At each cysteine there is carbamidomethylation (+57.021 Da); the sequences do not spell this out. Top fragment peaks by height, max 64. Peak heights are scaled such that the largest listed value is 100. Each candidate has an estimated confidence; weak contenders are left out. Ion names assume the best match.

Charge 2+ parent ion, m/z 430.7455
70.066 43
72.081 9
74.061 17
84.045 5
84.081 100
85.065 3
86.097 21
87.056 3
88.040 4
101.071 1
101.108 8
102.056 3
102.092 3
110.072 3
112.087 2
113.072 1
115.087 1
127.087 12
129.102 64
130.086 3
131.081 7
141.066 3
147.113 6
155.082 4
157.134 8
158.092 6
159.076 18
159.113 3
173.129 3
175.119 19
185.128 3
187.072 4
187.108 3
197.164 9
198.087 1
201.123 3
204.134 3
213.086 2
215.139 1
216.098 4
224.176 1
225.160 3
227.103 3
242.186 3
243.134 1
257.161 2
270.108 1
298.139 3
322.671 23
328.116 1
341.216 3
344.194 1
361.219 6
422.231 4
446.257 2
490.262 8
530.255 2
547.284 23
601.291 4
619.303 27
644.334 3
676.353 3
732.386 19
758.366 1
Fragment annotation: {"y_1": 175.119, "y_3": 361.219, "y_4": 490.262, "y_5": 619.303, "y_6": 732.386, "b_2": 242.186, "y_1-NH3": 158.092, "y_2-NH3": 257.161, "y_3-NH3": 344.194, "y_5-H2O": 601.291, "b_2-H2O": 224.176, "b_2-NH3": 225.160, "a_1": 101.108, "precursor-NH3²⁺": 422.231, "imm. V": 72.081, "imm. E-H2O": 84.045, "imm. K-NH3": 84.081, "imm. L/I": 86.097, "imm. E": 102.056, "imm. R-NH3": 112.087}
Interpretation: KLEESVR (99%)
Molecular formula: C36H65N11O13
Error: +0.1 ppm
Backbone bonds with an ion: 5 of 6
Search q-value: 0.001
Order not shown by the fragments: S5-V6

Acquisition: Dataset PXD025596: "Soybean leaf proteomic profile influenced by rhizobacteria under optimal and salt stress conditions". organism=Glycine max. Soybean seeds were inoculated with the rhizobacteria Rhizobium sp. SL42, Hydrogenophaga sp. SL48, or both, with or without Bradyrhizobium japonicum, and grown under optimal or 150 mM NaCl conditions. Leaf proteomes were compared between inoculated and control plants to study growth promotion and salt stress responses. Sample details: material: leaf; setting: growth chamber, vermiculite; time: 28 days after planting. The digesting enzyme was trypsin. Source instrument: Q Exactive HF.